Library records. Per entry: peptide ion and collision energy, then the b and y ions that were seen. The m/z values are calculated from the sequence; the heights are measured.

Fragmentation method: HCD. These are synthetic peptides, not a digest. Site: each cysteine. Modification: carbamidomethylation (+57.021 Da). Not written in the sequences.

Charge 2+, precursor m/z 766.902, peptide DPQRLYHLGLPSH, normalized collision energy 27
156.077	24	y(1)
243.109	3	y(2)
340.162	38	y(3)
453.246	2	y(4)
497.247	1	b(4)
510.267	8	y(5)
512.272	1	b(8) 2+
540.783	3	b(9) 2+
597.325	8	b(10) 2+
610.331	1	b(5)
623.351	5	y(6)
645.851	2	b(11) 2+
660.862	2	y(11) 2+
689.367	5	b(12) 2+
709.389	100	y(12) 2+
760.410	4	y(7)
773.394	3	b(6)
910.453	4	b(7)
923.473	1	y(8)
1023.537	5	b(8)
1080.558	1	b(9)
1193.643	19	b(10)
1377.727	1	b(12)

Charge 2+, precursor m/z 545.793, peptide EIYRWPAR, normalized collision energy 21
175.119	73	y(1)
243.134	11	b(2)
343.209	18	y(3)
481.272	100	y(7) 2+
529.288	19	y(4)
562.298	12	b(4)
916.468	59	b(7)

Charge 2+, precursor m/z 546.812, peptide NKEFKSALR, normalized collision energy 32
175.119	18	y(1)
243.145	19	b(2)
288.203	2	y(2)
359.240	4	y(3)
361.221	1	y(6) 2+
372.188	21	b(3)
425.743	3	y(7) 2+
446.272	24	y(4)
489.790	26	y(8) 2+
519.256	8	b(4)
574.367	28	y(5)
647.351	2	b(5)
721.436	83	y(6)
850.478	100	y(7)
918.504	2	b(8)

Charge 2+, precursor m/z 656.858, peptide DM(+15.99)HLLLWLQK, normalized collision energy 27
147.113	19	y(1)
263.070	10	b(2)
275.171	22	y(2)
388.255	21	y(3)
400.129	30	b(3)
463.234	4	b(7) 2+
513.213	31	b(4)
519.776	6	b(8) 2+
525.827	100	y(8) 2+
574.335	38	y(4)
599.344	46	y(9) 2+
626.297	28	b(5)
687.419	32	y(5)
739.381	32	b(6)
800.503	67	y(6)
913.587	42	y(7)
925.460	26	b(7)
1038.544	20	b(8)
1050.646	31	y(8)
1166.603	9	b(9)

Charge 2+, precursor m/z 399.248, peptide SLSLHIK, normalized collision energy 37
147.113	35	y(1)
201.123	44	b(2)
260.197	44	y(2)
288.155	8	b(3)
299.190	2	y(5) 2+
397.256	75	y(3)
510.340	16	y(4)
597.372	100	y(5)
710.456	3	y(6)